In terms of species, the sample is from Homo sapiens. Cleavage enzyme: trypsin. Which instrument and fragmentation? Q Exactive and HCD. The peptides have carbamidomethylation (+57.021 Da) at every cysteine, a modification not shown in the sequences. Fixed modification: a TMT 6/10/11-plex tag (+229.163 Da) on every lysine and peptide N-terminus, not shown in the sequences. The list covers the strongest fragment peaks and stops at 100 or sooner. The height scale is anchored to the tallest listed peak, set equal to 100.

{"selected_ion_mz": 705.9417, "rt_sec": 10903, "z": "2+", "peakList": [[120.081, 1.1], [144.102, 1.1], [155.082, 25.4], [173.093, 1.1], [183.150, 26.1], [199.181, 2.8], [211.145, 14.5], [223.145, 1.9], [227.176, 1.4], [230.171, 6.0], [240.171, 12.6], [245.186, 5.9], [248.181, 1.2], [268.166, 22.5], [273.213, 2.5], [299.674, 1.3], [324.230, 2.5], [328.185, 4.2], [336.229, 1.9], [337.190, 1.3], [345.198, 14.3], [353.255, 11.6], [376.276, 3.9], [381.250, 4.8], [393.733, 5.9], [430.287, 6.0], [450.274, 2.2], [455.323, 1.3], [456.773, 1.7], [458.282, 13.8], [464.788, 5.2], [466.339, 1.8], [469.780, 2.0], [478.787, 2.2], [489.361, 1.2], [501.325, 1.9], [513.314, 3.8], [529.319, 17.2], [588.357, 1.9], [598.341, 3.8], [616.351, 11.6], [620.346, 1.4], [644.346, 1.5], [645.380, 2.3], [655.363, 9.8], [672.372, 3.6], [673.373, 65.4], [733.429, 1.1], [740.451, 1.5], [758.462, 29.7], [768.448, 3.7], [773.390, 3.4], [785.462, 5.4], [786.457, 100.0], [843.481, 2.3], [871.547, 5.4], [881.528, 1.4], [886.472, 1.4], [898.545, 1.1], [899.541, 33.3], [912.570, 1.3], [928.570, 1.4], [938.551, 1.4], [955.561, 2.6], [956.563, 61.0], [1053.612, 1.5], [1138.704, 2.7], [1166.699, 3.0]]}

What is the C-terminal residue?
It is leucine or isoleucine (L/I).

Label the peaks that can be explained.
245.186: y2 +II
455.323: y4 +PL
345.198: b1 +D
458.282: b2 +I
529.319: b3 +A
616.351: b4 +S
673.373: b5 +G
786.457: b6 +L
899.541: b7 +I
956.563: b8 +G
1053.612: b9 +P
1166.699: b10 +L
227.176: y2-H2O
598.341: b4-H2O
655.363: b5-H2O
768.448: b6-H2O
881.528: b7-H2O
938.551: b8-H2O
430.287: a2
501.325: a3
588.357: a4
645.380: a5
758.462: a6
871.547: a7
928.570: a8
1138.704: a10
155.082: int(GP)
183.150: int(PL-CO)
211.145: int(PL)
268.166: int(IGP)
324.230: int(PLI)
381.250: int(LIGP)
230.171: whole tag

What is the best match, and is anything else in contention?
1. DIASGLIGPLII: 98%